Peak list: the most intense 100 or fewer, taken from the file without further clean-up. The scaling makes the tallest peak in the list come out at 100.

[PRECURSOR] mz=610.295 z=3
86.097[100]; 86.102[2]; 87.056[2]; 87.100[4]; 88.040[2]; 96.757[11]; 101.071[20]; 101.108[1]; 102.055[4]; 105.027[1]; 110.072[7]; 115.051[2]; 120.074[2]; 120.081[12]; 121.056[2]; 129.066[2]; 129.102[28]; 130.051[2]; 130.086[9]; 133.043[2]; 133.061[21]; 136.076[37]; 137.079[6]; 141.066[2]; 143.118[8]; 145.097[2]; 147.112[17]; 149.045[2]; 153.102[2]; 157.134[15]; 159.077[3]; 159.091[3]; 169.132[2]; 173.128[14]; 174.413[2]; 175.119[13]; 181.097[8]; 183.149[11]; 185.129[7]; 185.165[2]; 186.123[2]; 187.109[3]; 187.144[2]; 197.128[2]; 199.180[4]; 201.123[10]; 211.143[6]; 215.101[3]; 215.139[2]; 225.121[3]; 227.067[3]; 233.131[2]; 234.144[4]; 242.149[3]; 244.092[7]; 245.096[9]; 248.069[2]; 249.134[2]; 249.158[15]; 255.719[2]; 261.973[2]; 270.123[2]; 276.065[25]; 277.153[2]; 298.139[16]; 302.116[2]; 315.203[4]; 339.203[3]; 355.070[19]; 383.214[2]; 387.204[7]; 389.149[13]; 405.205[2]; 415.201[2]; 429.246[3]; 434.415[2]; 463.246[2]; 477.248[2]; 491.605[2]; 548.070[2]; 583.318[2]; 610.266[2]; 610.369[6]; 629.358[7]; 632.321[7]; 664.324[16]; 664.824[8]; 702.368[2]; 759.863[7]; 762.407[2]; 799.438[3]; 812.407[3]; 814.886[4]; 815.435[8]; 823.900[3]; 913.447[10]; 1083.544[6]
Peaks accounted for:
175.12 y1+ +R
383.21 y3+ +AH
812.41 y7+
913.45 y8+ +T
1083.54 y10+ +GI
664.32 y12++ +PM(+15.99)
276.07 b2+ +DC(+57.02)
389.15 b3+ +L
233.13 y4-NH3++
632.32 y12-CH4SO++
88.04 a1+
248.07 a2+
302.12 PM(+15.99)G internal
387.20 C(+57.02)LI internal
415.20 IPM(+15.99)G internal
86.10 immonium L/I
87.06 immonium N
102.06 immonium E
110.07 immonium H
133.04 immonium C(cam)
87.10 immonium L/I isotope
664.82 y12++ isotope
What it could be:
* DC(+57.02)LIPM(+15.99)GITSENVAHR | 0.99
Modified residues: carbamidomethylation on C2 and oxidation on M6
Elemental formula: C75H125N23O26S2
Calculated monoisotopic mass: 1827.8608 Da
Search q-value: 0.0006
Likely co-fragmented peptide: YLQWSINPAK (2+, m/z 610.32): y1+ 147.11, b2+ 277.15, y3+ 315.20, y4+ 429.25, y6+ 629.36, y7+ 815.44

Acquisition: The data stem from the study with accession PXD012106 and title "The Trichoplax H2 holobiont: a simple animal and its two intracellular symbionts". The sample was prepared from Trichoplax sp. H2. Recorded for this sample: material: whole animals. Digestion: trypsin. Fragmentation: HCD; instrument: Q Exactive.